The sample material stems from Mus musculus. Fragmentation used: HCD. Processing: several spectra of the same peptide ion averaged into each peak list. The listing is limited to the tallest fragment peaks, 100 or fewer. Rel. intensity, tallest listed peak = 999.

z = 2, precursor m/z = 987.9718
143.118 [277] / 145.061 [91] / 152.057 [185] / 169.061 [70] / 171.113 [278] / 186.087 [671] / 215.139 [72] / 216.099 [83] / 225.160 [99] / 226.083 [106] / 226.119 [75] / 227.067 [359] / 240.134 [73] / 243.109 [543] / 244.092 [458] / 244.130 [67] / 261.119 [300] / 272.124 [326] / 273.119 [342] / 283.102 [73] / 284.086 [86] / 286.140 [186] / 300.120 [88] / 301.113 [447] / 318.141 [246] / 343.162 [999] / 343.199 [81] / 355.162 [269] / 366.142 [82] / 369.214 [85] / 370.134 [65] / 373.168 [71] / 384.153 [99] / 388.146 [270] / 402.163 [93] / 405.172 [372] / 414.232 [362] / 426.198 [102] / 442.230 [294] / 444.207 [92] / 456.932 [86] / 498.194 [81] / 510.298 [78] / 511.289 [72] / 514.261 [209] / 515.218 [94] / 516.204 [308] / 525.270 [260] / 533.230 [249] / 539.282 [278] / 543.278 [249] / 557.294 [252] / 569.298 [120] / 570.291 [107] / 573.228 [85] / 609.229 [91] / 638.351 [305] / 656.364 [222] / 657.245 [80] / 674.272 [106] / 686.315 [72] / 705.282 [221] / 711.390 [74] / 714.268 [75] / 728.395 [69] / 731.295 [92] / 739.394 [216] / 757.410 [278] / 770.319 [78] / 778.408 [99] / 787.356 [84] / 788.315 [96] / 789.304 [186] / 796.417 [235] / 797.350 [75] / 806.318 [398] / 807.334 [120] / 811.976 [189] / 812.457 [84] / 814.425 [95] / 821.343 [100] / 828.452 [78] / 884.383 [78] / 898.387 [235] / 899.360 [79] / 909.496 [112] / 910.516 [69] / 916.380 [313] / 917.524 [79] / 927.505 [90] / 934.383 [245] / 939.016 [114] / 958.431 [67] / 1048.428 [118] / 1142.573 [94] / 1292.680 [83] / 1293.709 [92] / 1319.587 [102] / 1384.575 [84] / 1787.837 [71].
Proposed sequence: AVDGVTLTGINQTGDQSGQN - near certain, 99%
Modifications: none
Theoretical neutral mass: 1973.9290 Da
Bonds covered: 15 of 19
Source protein: Protein kinase C and casein kinase substrate in neurons protein 2 (Pacsin2, Q9WVE8)
Peak labels: a2 = 143.118, int. SG = 145.061, b2 = 171.113, int. GQ = 186.087, int. TL = 215.139, int. QS = 216.099, y2-H2O = 243.109, y2-NH3 = 244.092, y2 = 261.119, int. VDG = 272.124, int. QSG = 273.119, b3 = 286.140, y3-NH3 = 301.113, y3 = 318.141, b4 = 343.162, int. DGVT = 373.168, y4-NH3 = 388.146, int. QTGD = 402.163, y4 = 405.172, a5 = 414.232, b5 = 442.230, y5-H2O = 515.218, y5-NH3 = 516.204, b6-H2O = 525.270, y5 = 533.230, b6 = 543.278, b7-H2O = 638.351, b7 = 656.364, y7 = 705.282, b8-H2O = 739.394, b8 = 757.410, y8-H2O = 788.315, y8-NH3 = 789.304, b9-H2O = 796.417, b9 = 814.425, b10-H2O = 909.496, y9-H2O = 916.380, b10 = 927.505, y9 = 934.383, y10 = 1048.428, y13 = 1319.587